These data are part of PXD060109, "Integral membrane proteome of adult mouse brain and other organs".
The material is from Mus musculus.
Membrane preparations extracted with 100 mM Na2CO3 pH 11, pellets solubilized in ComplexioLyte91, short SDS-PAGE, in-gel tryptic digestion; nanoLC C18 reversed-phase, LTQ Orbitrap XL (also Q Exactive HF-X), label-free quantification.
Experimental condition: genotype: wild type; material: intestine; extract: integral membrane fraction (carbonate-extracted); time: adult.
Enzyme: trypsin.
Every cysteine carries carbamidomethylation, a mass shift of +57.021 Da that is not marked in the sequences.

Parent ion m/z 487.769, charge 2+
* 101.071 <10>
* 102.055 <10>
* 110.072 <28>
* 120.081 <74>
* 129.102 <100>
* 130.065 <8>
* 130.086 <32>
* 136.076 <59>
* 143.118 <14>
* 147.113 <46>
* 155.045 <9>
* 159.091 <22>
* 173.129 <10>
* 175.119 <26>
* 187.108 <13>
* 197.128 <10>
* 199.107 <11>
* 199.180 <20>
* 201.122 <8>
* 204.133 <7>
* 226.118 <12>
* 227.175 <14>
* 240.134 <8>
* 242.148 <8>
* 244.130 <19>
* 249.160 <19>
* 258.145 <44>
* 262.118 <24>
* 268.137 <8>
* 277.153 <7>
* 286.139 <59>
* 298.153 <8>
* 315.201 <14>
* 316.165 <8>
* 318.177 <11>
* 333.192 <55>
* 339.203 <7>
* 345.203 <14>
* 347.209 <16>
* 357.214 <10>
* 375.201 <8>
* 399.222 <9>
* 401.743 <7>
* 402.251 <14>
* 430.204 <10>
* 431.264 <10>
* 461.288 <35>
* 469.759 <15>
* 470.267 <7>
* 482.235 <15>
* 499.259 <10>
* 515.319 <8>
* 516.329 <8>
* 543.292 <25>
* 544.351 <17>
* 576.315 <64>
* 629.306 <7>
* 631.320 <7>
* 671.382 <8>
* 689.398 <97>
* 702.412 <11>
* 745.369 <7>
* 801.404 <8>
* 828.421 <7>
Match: (fo)-SGLLDKWK
Reliability: 80%
Also possible: S(fo)GLLDKWK, 5%
Protein: Signal peptidase complex subunit 2 (Spcs2, Q9CYN2)
Protein's organism: Mus musculus
Matched peaks (first sequence):
  129.102 y1-H2O
  130.086 y1-NH3
  147.113 y1
  155.045 b2-H2O
  159.091 imm W
  258.145 a3
  286.139 b3
  316.165 y2-NH3
  333.192 y2
  345.203 y5²⁺
  357.214 internal LDK
  399.222 b4
  401.743 y6²⁺
  461.288 y3
  543.292 internal LDKW
  576.315 y4
  671.382 y5-H2O
  689.398 y5
  828.421 b7